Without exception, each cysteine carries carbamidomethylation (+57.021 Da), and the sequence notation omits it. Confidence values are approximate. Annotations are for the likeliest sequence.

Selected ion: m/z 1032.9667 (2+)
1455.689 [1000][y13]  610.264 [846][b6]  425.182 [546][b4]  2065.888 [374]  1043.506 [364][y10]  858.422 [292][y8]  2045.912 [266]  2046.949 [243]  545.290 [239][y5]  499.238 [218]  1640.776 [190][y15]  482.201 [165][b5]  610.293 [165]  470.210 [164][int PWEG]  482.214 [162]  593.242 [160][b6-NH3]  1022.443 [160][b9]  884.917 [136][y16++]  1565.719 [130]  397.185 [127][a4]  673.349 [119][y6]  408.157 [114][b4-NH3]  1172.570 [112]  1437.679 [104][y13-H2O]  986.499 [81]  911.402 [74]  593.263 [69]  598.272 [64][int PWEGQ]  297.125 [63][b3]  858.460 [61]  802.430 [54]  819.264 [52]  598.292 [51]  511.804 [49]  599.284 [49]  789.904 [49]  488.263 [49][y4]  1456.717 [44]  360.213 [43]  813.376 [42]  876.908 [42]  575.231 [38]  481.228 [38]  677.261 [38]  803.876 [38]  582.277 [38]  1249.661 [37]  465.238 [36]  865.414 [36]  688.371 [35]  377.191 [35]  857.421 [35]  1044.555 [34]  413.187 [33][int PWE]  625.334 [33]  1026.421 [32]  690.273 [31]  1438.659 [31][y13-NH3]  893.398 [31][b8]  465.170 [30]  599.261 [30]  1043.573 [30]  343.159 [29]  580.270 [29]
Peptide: [-17.0265]-QGQQGQPWEGQGQQGQQGR
Reliability: almost certain, 99%
Alternatives: none in contention
Precursor error: +1.5 ppm; Backbone bonds with an ion: 10 of 18; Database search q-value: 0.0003

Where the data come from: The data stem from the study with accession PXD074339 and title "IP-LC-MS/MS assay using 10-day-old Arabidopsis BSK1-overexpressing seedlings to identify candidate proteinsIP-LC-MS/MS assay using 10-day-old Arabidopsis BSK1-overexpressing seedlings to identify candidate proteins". The analysed material came from Arabidopsis thaliana. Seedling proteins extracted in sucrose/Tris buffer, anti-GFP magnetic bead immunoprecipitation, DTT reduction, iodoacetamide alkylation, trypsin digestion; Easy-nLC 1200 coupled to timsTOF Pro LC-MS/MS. Sample conditions: material: seedlings; time: 10 days; extract: anti-GFP immunoprecipitation. The digestion used trypsin. Spectra were acquired by CID fragmentation; the instrument was timsTOF Pro.